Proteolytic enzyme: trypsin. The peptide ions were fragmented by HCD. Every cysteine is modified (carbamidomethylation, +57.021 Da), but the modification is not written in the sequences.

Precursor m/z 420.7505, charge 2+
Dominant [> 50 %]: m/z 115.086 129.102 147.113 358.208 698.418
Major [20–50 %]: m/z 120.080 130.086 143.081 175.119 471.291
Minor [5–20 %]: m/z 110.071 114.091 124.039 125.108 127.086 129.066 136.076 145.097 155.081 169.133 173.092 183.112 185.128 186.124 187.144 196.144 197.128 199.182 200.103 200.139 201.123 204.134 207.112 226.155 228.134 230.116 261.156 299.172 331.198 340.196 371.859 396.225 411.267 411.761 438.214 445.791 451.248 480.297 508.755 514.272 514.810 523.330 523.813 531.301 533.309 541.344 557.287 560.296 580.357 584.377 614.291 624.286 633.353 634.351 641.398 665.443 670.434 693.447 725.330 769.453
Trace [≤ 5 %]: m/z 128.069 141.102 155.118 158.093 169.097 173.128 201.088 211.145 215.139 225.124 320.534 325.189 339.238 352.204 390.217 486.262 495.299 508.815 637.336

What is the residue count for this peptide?
10 amino acid residues.

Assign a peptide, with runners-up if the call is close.
* AAGGLLPGGK (confidence 99%)

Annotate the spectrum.
115.086 a2 | 127.086 internal PG-CO | 129.066 internal AG | 129.102 y1-H2O | 130.086 y1-NH3 | 143.081 b2 | 147.113 y1 | 155.081 internal PG | 186.124 y2-H2O | 200.103 b3 | 204.134 y2 | 211.145 internal LP | 228.134 internal GGL | 261.156 y3 | 299.172 internal AGGL | 325.189 internal LPGG | 340.196 y4-H2O | 358.208 y4 | 471.291 y5 | 584.377 y6 | 641.398 y7 | 698.418 y8 | 769.453 y9

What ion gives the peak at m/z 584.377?
Assignment for m/z 584.377: y6, i.e. the last 6 residues (LLPGGK), charge 1+.